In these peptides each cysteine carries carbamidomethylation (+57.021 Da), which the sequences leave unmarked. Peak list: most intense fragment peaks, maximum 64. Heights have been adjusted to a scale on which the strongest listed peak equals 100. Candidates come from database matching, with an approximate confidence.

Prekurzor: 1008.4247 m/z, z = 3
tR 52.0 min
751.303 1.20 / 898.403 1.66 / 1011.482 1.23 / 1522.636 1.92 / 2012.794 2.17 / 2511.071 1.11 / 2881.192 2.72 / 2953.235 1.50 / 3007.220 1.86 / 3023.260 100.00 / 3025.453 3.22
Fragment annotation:
- 898.403: y7
- 1011.482: y8 +L
- 1522.636: y12
- 2881.192: y26
- 751.303: b16(2+)
- 2012.794: b20
- 3023.260: precursor
Possible peptides: {"AAAEGDGDMINGRGDAYCGMLNCSYNLK": "tentative"}
Measured neutral mass: 3022.252 Da

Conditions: The proteins had been digested by trypsin.